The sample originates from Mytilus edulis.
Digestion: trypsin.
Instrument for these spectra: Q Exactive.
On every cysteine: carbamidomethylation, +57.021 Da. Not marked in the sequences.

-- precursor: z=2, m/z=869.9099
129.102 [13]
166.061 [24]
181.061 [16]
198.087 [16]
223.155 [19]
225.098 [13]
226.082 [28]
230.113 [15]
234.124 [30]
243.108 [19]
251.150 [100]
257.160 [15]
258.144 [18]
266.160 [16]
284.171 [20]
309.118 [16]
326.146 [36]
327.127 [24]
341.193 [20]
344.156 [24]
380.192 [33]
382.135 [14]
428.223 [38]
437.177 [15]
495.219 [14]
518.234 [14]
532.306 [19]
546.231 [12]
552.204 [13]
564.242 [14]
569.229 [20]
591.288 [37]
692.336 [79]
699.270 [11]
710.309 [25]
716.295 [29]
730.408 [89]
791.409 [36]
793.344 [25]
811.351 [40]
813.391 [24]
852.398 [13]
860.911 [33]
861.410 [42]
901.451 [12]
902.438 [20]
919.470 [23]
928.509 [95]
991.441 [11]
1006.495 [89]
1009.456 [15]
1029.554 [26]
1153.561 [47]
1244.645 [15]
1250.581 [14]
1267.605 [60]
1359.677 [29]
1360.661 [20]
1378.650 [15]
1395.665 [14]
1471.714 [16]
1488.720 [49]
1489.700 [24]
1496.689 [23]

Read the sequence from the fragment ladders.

From precursor m/z 869.9099 and charge 2+, the neutral mass comes to 1737.805 Da.

Starting from water plus a proton (19.018), the y series reads from the C-terminus:
y2 284.171: +265.153 = a gap that may be H + K (this step gives no order)
y3 341.193: +57.022 = G
y4 428.223: +87.030 = S
y5 591.288: +163.065 = Y
y6 692.336: +101.048 = T
y7 791.409: +99.073 = V
y8 919.470: +128.061 = Q
y9 1006.495: +87.025 = S
y10 1153.561: +147.066 = F
y11 1267.605: +114.044 = N
y12 1395.665: +128.060 = Q
Subtract the last y ion from the whole peptide (MH+): 343.15 = a gap that this step does not resolve

Series: b; read from: N-terminus; start: a proton (1.007):
b2 243.108: +242.101 = a gap that may be N + Q (this step gives no order)
b3 344.156: +101.048 = T

Partial sequence: [gap 242.101]TQNFSQVTYSG[gap 265.153].

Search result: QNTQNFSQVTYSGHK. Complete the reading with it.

Gap 242.101 -> QN (242.102)
Gap 265.153 -> HK (265.154)
Peptide mass: 1737.807 Da (calculated).

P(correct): 0.99
Peak assignments: y2 284.17 | y3 341.19 | y4 428.22 | y5 591.29 | y6 692.34 | y7 791.41 | y8 919.47 | y9 1006.50 | y10 1153.56 | y11 1267.61 | y12 1395.67 | b2 243.11 | b3 344.16 | y1-H2O 129.10 | y2-H2O 266.16 | y8-H2O 901.45 | y8-NH3 902.44 | y11-NH3 1250.58 | b2-H2O 225.10 | b2-NH3 226.08 | b3-H2O 326.15 | b3-NH3 327.13 | b5-NH3 569.23 | b6-NH3 716.30 | p-H2O 2+ 860.91 | int TQ 230.11 | p-H2O 2+ isotope 861.41
Probable second peptide in the scan: LHEDSQTPTPTGSLQK, charge 2, m/z 869.93; its peaks: b2 251.15 | b3 380.19 | b4 495.22 | y5 532.31 | b6 710.31 | y7 730.41 | b7 811.35 | y9 928.51 | b9 1009.46 | y10 1029.55 | y12 1244.65 | y13 1359.68 | y14 1488.72